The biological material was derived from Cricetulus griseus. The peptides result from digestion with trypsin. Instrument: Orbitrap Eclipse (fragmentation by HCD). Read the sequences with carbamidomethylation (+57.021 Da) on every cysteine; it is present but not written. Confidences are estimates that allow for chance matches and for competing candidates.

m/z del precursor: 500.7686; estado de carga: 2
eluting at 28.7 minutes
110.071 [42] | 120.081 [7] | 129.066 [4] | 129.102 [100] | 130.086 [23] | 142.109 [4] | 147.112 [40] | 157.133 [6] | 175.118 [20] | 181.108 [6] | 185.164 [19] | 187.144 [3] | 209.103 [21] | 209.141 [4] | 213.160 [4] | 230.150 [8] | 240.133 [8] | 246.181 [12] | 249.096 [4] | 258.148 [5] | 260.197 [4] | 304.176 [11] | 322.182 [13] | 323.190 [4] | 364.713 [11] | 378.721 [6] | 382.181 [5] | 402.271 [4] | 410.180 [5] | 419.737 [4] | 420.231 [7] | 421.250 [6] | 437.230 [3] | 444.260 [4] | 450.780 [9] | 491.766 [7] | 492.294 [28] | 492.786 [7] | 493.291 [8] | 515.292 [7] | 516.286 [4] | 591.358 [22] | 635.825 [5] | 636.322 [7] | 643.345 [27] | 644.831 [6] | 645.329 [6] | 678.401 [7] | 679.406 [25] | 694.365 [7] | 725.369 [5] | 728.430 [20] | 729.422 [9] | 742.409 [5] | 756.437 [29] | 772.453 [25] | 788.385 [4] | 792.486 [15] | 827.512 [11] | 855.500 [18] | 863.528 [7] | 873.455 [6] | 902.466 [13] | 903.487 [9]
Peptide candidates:
1) GSQHVAFVR, confident
Calculated mass: 999.5250 Da | Matched intensity: 23% | Bonds covered: 5 of 8 | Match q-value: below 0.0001 | Source protein: SRA stem-loop-interacting RNA-binding protein, mitochondrial isoform X1 (Slirp, A0A9J7JPW5) | Species: Cricetulus griseus
Identified fragments: 110.071 Imm-H, 120.081 Imm-F, 175.118 y1, 364.713 y6++, 382.181 a4, 410.180 b4, 420.231 y7-NH3++, 421.250 y3, 491.766 parent-H2O++, 492.294 y4, 591.358 y5, 728.430 y6